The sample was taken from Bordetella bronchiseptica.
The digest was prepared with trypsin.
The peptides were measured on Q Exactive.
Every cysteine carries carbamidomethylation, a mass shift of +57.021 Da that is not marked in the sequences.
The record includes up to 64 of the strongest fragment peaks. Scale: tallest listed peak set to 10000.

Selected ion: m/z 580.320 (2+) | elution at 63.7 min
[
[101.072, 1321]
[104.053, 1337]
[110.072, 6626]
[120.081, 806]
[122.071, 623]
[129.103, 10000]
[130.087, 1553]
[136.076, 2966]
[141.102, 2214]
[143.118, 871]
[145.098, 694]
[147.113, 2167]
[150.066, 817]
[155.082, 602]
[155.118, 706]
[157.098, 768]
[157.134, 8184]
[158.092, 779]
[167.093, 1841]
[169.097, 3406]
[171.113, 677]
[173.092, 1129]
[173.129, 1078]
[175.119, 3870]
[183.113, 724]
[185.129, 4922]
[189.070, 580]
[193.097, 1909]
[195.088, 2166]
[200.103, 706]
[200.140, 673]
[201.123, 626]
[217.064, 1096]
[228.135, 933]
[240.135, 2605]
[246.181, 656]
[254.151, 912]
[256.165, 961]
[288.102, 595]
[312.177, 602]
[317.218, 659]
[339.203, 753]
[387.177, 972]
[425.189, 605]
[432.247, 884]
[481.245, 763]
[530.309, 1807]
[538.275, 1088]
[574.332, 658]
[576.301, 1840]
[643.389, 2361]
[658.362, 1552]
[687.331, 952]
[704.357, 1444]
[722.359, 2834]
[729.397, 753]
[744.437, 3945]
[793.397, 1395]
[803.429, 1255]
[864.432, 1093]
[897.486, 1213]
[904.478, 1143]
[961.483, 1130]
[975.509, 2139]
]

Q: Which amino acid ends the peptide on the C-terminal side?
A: Residue: lysine (K).

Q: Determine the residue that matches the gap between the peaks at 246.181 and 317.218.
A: Taking the difference yields 71.037, in agreement with alanine (A), residue mass 71.037.

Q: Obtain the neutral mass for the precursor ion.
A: M = (m/z − 1.00728) × 2 = 1158.625 Da.

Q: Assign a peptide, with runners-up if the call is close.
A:
  AIATVQSGDAVK (99%)

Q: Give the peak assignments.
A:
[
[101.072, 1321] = imm Q
[104.053, 1337] = n/a
[110.072, 6626] = n/a
[120.081, 806] = n/a
[122.071, 623] = n/a
[129.103, 10000] = y1-H2O
[130.087, 1553] = y1-NH3
[136.076, 2966] = n/a
[141.102, 2214] = n/a
[143.118, 871] = n/a
[145.098, 694] = n/a
[147.113, 2167] = y1
[150.066, 817] = n/a
[155.082, 602] = n/a
[155.118, 706] = n/a
[157.098, 768] = n/a
[157.134, 8184] = a2
[158.092, 779] = n/a
[167.093, 1841] = n/a
[169.097, 3406] = n/a
[171.113, 677] = n/a
[173.092, 1129] = n/a
[173.129, 1078] = n/a
[175.119, 3870] = n/a
[183.113, 724] = n/a
[185.129, 4922] = b2
[189.070, 580] = n/a
[193.097, 1909] = n/a
[195.088, 2166] = n/a
[200.103, 706] = n/a
[200.140, 673] = n/a
[201.123, 626] = n/a
[217.064, 1096] = n/a
[228.135, 933] = n/a
[240.135, 2605] = n/a
[246.181, 656] = y2
[254.151, 912] = n/a
[256.165, 961] = b3
[288.102, 595] = n/a
[312.177, 602] = n/a
[317.218, 659] = y3
[339.203, 753] = b4-H2O
[387.177, 972] = n/a
[425.189, 605] = n/a
[432.247, 884] = y4
[481.245, 763] = n/a
[530.309, 1807] = n/a
[538.275, 1088] = n/a
[574.332, 658] = n/a
[576.301, 1840] = y6
[643.389, 2361] = n/a
[658.362, 1552] = n/a
[687.331, 952] = y7-NH3
[704.357, 1444] = y7
[722.359, 2834] = n/a
[729.397, 753] = n/a
[744.437, 3945] = n/a
[793.397, 1395] = n/a
[803.429, 1255] = y8
[864.432, 1093] = n/a
[897.486, 1213] = n/a
[904.478, 1143] = y9
[961.483, 1130] = n/a
[975.509, 2139] = y10
]

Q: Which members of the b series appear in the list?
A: b2 and b3.